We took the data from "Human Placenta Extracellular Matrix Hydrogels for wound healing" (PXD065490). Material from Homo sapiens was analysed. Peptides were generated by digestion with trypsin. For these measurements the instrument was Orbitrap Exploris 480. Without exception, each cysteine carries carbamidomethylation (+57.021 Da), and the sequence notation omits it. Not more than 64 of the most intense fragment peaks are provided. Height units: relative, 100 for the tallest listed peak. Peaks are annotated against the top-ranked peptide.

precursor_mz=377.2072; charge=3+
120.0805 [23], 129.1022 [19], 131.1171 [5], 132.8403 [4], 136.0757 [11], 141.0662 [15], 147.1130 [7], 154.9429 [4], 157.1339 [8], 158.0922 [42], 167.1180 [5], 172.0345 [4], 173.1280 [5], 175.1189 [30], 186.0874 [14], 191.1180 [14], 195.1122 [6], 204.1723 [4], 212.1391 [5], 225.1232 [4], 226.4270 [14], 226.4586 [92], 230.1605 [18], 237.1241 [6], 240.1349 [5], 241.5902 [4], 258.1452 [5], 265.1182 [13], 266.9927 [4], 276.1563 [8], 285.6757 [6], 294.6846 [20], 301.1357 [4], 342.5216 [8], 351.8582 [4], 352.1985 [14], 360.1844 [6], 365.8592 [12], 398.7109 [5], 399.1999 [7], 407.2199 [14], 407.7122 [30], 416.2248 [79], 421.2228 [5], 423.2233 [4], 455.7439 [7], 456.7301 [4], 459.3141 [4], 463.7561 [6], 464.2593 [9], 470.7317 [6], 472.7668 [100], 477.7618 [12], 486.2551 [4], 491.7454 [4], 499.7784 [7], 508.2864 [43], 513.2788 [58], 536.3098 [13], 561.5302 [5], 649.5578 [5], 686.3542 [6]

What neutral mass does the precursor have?
Using (m/z − 1.00728) × 3, the mass is 1128.600 Da.

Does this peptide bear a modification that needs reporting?
No modifications to list.

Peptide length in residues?
Residues: 9.

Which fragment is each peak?
y1 +R 175.1189; y3 +KR 459.3141; y3++ 230.1605; y4++ +E 294.6846; y5++ +D 352.1985; y6++ +Q 416.2248; y7++ +L 472.7668; y8++ +A 508.2864; b2 +NA 186.0874; y4-H2O++ 285.6757; y5-NH3 686.3542; y6-H2O++ 407.2199; y6-NH3++ 407.7122; y7-NH3++ 464.2593; a2 158.0922; internal EK-H2O 240.1349; internal EK 258.1452

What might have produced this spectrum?
NALQDEKRR 0.99

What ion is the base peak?
mz=472.7668; ion=y7++; description=the last 7 residues (LQDEKRR), charge 2+

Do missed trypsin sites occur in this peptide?
2 missed: after K7 and R8.